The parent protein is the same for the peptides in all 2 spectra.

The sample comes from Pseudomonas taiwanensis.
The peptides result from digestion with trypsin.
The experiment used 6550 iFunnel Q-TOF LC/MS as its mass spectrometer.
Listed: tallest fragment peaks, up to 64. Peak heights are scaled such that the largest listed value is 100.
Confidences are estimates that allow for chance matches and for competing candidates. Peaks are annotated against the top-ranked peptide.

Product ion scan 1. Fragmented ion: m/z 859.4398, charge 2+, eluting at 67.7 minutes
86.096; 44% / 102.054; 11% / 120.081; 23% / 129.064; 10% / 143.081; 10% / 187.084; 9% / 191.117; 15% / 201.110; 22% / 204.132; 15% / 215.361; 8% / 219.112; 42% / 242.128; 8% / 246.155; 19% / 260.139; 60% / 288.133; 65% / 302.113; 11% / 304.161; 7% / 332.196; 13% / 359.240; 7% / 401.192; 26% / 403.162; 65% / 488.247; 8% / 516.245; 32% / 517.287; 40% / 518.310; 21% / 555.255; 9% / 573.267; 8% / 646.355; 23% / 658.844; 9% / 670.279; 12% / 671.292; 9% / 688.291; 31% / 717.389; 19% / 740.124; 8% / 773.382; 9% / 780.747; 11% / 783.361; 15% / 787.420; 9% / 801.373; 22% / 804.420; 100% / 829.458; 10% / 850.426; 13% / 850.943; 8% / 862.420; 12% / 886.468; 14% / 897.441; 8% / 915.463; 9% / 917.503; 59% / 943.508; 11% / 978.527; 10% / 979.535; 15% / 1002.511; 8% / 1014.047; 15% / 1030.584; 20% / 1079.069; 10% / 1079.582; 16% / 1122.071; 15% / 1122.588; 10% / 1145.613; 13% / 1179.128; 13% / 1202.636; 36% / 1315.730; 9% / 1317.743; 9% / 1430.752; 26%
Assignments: y2 = 246.155, y3 = 359.240, y6 = 646.355, y7 = 717.389, y8 = 804.420, y9 = 917.503, y10 = 1030.584, y11 = 1145.613, y12 = 1202.636, y13 = 1315.730, y14 = 1430.752, b2 = 288.133, b3 = 403.162, b4 = 516.245, b5 = 573.267, b6 = 688.291, b7 = 801.373, b5-H2O = 555.255, b6-H2O = 670.279, b7-H2O = 783.361, a2 = 260.139, a4 = 488.247, a7 = 773.382, prec-H2O^2+ = 850.426, WD internal = 302.113, immonium L/I = 86.096, immonium E = 102.054
Assignment: TWDLGDIISAEGTLAR (99%)

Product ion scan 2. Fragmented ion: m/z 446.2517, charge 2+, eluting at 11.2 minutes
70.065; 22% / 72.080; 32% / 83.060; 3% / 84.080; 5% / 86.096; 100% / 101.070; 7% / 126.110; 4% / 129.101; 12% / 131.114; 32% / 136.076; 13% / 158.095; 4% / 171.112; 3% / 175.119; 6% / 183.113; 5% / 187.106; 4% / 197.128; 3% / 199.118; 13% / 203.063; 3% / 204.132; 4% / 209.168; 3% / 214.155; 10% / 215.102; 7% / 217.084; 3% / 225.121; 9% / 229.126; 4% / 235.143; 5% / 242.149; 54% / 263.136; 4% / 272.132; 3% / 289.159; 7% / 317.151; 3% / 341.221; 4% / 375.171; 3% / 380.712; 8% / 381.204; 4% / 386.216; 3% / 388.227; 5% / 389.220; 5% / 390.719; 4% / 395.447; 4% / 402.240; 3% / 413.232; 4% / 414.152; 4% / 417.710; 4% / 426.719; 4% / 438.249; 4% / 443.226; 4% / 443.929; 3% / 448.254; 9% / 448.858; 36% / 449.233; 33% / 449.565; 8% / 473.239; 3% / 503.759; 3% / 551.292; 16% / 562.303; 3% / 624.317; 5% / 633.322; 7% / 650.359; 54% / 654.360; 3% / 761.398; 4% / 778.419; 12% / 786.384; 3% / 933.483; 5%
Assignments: y1 = 175.119, y2 = 289.159, y3 = 388.227, y4 = 551.292, y5 = 650.359, y6 = 778.419, b2 = 242.149, b3 = 341.221, y1-NH3 = 158.095, y2-NH3 = 272.132, y6-NH3 = 761.398, y6-NH3^2+ = 381.204, b2-NH3 = 225.121, a2 = 214.155, VY-CO internal = 235.143, VY internal = 263.136, immonium V = 72.080, immonium L/I = 86.096, immonium Q = 101.070, immonium Y = 136.076
Assignment: IQVYVNR (99%)

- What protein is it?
  Lysine--tRNA ligase (lysS, A0ABR6V552).

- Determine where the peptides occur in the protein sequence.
  IQVYVNR (91-97), TWDLGDIISAEGTLAR (110-125).

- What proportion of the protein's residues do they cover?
  Coverage: 23 of 500 residues, 5%.